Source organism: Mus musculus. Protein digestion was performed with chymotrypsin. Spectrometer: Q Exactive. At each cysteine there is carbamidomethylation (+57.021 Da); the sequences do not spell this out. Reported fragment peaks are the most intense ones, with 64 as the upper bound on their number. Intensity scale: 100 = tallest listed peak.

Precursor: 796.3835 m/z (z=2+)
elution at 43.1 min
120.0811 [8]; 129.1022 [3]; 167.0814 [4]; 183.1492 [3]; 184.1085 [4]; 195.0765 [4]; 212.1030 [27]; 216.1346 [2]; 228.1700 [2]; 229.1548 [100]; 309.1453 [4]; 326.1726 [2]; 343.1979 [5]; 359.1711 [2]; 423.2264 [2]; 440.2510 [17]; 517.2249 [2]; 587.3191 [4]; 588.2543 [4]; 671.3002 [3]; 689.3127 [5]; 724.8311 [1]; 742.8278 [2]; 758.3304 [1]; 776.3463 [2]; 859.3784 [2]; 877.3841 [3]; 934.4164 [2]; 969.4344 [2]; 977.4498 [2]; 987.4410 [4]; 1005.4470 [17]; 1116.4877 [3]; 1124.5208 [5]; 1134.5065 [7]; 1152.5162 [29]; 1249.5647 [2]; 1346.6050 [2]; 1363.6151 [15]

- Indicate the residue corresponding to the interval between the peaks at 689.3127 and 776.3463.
  The distance between the peaks is 87.0336, which fits the residue mass of serine (S), 87.0320.

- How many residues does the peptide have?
  Length: 16 residues.

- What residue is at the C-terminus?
  L/I = leucine or isoleucine.

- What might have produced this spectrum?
  1) SKGDEATSTGAFPNPL	confident, 99%

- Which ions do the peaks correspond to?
  229.15 -> y2, 343.20 -> y3, 440.25 -> y4, 587.32 -> y5, 216.13 -> b2, 517.22 -> b5, 689.31 -> b7, 776.35 -> b8, 877.38 -> b9, 934.42 -> b10, 1005.45 -> b11, 1152.52 -> b12, 1249.56 -> b13, 1363.62 -> b14, 326.17 -> y3-NH3, 423.23 -> y4-NH3, 671.30 -> b7-H2O, 758.33 -> b8-H2O, 859.38 -> b9-H2O, 987.44 -> b11-H2O, 1134.51 -> b12-H2O, 977.45 -> a11, 1124.52 -> a12, 184.11 -> internal-PN-CO, 212.10 -> internal-PN, 359.17 -> internal-FPN, 120.08 -> imm. F

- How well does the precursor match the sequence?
  m/z (calc) = 796.3836; error = -0.1 ppm.

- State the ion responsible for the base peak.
  The peak at m/z 229.1548 belongs to y2, i.e. the last 2 residues (PL), charge 1+.

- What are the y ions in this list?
  y2, y3, y4 and y5.